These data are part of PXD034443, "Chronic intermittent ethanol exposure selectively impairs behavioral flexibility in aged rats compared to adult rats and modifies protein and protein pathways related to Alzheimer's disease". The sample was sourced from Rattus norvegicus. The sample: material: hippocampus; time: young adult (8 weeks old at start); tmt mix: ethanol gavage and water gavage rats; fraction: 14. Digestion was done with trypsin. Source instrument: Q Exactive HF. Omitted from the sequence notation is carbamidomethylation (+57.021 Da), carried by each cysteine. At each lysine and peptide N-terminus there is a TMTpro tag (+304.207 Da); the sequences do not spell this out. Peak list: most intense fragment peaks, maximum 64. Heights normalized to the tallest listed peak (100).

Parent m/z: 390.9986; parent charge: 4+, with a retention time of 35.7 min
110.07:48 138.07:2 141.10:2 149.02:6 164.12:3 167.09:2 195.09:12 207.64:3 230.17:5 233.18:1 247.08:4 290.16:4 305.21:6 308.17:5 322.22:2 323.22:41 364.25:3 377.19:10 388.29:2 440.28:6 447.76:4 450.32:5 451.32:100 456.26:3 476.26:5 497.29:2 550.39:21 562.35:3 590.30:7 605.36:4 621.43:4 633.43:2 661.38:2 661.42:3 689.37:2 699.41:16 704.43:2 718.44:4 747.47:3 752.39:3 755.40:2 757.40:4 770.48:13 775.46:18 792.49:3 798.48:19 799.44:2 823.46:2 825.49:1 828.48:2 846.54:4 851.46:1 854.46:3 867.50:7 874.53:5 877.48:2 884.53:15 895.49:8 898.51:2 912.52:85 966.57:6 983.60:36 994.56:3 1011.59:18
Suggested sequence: HGLSVNVVK 0.98
Elemental formula: C58[13C]14H123N15[15N]4O18 | Precursor mass error: +0.5 ppm | Share of listed intensity explained: 63% | Bond coverage: 5 of 8 | Observed mass: 1559.965 Da
Explained peaks:
451.32  y1
550.39  y2
699.41  b4
798.48  b5
912.52  b6
1011.59  b7
895.49  b6-17
447.76  b6-18^2
994.56  b7-17
497.29  b7-18^2
770.48  a5
884.53  a6
983.60  a7
110.07  immonium H
305.21  whole tag